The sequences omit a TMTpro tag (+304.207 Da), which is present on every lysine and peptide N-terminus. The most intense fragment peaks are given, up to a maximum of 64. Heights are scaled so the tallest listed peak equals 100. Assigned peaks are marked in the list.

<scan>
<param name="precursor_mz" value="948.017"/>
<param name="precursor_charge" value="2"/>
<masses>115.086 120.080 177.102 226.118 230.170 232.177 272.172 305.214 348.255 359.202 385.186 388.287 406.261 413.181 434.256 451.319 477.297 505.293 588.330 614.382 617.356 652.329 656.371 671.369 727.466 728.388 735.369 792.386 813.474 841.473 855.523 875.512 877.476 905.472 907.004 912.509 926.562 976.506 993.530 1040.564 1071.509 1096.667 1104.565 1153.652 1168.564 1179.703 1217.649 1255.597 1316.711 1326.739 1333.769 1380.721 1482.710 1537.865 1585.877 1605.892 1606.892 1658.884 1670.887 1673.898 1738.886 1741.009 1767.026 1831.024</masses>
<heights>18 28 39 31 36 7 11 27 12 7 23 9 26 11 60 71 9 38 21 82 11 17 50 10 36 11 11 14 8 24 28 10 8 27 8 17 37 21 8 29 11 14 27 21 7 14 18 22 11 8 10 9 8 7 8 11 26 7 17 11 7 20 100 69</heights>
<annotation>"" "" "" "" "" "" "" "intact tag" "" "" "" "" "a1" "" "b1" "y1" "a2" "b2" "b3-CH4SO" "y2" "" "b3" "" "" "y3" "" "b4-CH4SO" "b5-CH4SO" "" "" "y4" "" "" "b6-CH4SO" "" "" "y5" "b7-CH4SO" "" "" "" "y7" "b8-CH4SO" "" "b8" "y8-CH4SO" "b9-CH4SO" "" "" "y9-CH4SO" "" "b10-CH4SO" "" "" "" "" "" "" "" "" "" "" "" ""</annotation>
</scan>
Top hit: EAM(ox)M(ox)GLAQLYK
Match probability: 50%
Other candidates: EAM(ox)M(ox)GLAQIYK, probability 50%
These differ only by I and L, which have the same mass.

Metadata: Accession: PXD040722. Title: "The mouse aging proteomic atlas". organism=Mus musculus. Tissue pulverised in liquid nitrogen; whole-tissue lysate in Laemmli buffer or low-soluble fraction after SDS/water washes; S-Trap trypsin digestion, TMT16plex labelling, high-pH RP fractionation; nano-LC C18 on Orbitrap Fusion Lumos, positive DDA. Digestion: trypsin. Mass spectrometer: Orbitrap Fusion Lumos.